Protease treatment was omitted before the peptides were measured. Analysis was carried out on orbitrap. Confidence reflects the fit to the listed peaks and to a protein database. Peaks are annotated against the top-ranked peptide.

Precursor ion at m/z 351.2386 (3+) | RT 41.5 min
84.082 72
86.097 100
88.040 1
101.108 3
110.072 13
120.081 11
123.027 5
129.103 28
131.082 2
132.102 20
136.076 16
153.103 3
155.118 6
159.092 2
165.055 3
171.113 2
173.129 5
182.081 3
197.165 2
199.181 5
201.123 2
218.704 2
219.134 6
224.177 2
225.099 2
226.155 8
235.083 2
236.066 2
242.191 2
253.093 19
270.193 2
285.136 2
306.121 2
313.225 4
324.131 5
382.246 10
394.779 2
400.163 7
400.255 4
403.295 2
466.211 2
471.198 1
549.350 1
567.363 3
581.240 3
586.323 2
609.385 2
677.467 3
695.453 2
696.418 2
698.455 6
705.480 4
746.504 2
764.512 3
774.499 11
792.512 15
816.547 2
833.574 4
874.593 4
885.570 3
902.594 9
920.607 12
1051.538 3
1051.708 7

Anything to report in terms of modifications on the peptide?
No, none to report.

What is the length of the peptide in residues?
9 residues in total.

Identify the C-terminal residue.
Leucine or isoleucine (L/I)

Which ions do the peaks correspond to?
[(132.102, "y1"), (219.134, "y2"), (698.455, "y6"), (226.155, "b2"), (833.574, "b7"), (920.607, "b8"), (201.123, "y2-H2O"), (816.547, "b7-NH3"), (902.594, "b8-H2O"), (101.108, "a1"), (1051.708, "prec"), (567.363, "PRILS internal"), (705.480, "PKPRIL internal"), (84.082, "Imm-K-NH3"), (86.097, "Imm-L/I")]

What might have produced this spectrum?
KPKPRILSI, almost certain, 98%
Another precursor seems to contribute: KLASADHFY, 3+, precursor 351.18. Ions: y1 182.081, b3 313.225, b4 400.255, y3 466.211, y4 581.240, b6 586.323